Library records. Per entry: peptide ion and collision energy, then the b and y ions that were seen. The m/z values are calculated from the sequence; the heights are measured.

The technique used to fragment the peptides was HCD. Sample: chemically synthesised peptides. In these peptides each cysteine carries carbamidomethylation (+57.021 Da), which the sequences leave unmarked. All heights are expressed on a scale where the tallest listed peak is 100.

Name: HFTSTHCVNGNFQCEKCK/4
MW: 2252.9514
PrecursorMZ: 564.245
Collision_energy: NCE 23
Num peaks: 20
147.113 1 y1
285.135 1 b2
356.164 1 b6 2+
436.179 1 b7 2+
485.714 1 b8 2+
515.220 1 y12 3+
560.906 1 y13 3+
564.233 100 b14 3+
574.262 1 b5
585.755 1 y9 2+
628.267 1 b11 2+
642.777 1 y10 2+
657.282 1 y16 3+
692.311 2 y11 2+
701.802 1 b12 2+
703.289 1 b17 3+
706.305 2 y17 3+
724.312 1 y5
772.326 2 y12 2+
852.370 1 y6

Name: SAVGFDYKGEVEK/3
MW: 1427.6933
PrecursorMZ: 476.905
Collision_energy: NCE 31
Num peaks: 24
147.113 19 y1
159.076 41 b2
258.145 13 b3
276.155 8 y2
315.166 2 b4
345.195 2 y6 2+
375.224 7 y3
426.727 19 y7 2+
484.240 15 y8 2+
504.266 2 y4
557.774 22 y9 2+
561.288 30 y5
577.280 4 b11 2+
586.285 100 y10 2+
635.819 64 y11 2+
671.338 5 y12 2+
689.383 17 y6
740.325 1 b7
852.446 17 y7
868.420 1 b8
967.473 22 y8
1114.542 3 y9
1153.552 1 b11
1171.563 7 y10

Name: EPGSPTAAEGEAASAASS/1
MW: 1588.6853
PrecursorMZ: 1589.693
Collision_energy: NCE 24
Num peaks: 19
564.262 11 y7
640.294 11 b7
711.331 26 b8
750.326 38 y9
840.373 46 b9
879.369 55 y10
897.395 12 b10
950.406 50 y11
1021.443 29 y12
1026.438 52 b11
1097.475 45 b12
1168.512 87 b13
1219.544 100 y14
1255.544 38 b14
1326.581 66 b15
1363.597 57 y16
1397.618 82 b16
1460.650 9 y17
1484.650 45 b17

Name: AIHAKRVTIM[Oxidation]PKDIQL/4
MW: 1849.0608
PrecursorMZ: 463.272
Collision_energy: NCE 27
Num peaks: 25
132.102 77 y1
185.128 5 b2
260.160 1 y2
322.187 12 b3
330.878 1 b9 3+
339.214 1 b6 2+
379.890 5 b10 3+
393.224 4 b4
439.272 3 b8 2+
454.939 2 b12 3+
487.273 12 y8 2+
493.282 47 b13 3+
495.814 14 b9 2+
521.319 3 b5
530.976 100 b14 3+
555.987 2 y14 3+
569.332 40 b10 2+
573.663 11 b15 3+
587.331 1 y10 2+
617.858 4 b11 2+
681.906 20 b12 2+
713.419 2 y6
739.419 25 b13 2+
990.621 2 b9
1137.656 3 b10

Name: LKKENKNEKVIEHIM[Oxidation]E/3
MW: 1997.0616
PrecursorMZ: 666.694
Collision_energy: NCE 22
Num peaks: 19
148.060 8 y1
242.186 23 b2
295.096 34 y2
408.180 14 y3
428.256 4 b7 2+
507.768 4 y8 2+
556.825 32 b9 2+
572.289 6 y9 2+
606.359 21 b10 2+
662.901 12 b11 2+
674.281 4 y5
727.422 12 b12 2+
750.380 9 y12 2+
787.365 13 y6
795.952 33 b13 2+
814.901 24 y13 2+
852.494 53 b14 2+
878.949 100 y14 2+
886.434 12 y7

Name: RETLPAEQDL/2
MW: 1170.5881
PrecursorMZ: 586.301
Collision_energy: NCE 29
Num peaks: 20
132.102 13 y1
247.129 28 y2
286.151 2 b2
299.171 9 b5 2+
334.690 4 b6 2+
375.187 8 y3
387.199 5 b3
399.211 9 b7 2+
463.241 2 b8 2+
500.283 100 b4
504.230 2 y4
520.754 5 b9 2+
575.267 1 y5
597.336 3 b5
668.373 59 b6
672.320 27 y6
785.404 1 y7
797.415 63 b7
925.474 34 b8
1040.501 21 b9

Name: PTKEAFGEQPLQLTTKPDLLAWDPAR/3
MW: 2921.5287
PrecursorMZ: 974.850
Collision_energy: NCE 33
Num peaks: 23
175.119 22 y1
199.108 15 b2
327.203 10 b3
343.209 100 y3
456.245 10 b4
458.236 11 y4
527.282 12 b5
674.351 13 b6
715.352 14 y6
731.372 7 b7
828.436 8 y7
941.520 12 y8
968.039 16 y17 2+
988.473 14 b9
1125.100 9 y20 2+
1153.600 77 y10
1198.610 17 b11
1198.634 17 y21 2+
1234.153 9 y22 2+
1281.695 12 y11
1382.743 14 y12
1483.790 10 y13
1596.874 8 y14

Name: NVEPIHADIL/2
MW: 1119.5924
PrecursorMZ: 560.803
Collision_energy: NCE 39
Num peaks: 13
132.102 46 y1
214.119 100 b2
245.186 10 y2
343.161 31 b3
440.214 2 b4
568.309 90 y5
681.393 6 y6
690.357 4 b6
761.394 4 b7
778.446 29 y7
876.421 13 b8
907.488 7 y8
989.505 1 b9

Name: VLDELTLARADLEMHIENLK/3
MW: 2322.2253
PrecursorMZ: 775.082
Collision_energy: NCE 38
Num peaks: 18
147.113 79 y1
213.160 79 b2
260.197 34 y2
328.187 66 b3
374.240 69 y3
457.229 24 b4
503.282 100 y4
616.366 69 y5
734.882 21 y12 2+
753.425 53 y6
770.401 16 y13 2+
826.943 13 y14 2+
877.467 49 y15 2+
884.466 31 y7
934.009 38 y16 2+
998.530 20 y17 2+
1056.044 74 y18 2+
1112.586 39 y19 2+

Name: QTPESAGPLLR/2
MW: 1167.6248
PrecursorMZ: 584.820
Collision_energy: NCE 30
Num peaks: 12
175.119 12 y1
230.114 30 b2
288.203 3 y2
327.166 2 b3
470.267 99 y9 2+
498.340 9 y4
520.790 6 y10 2+
555.361 32 y5
626.398 17 y6
713.430 40 y7
842.473 13 y8
939.526 100 y9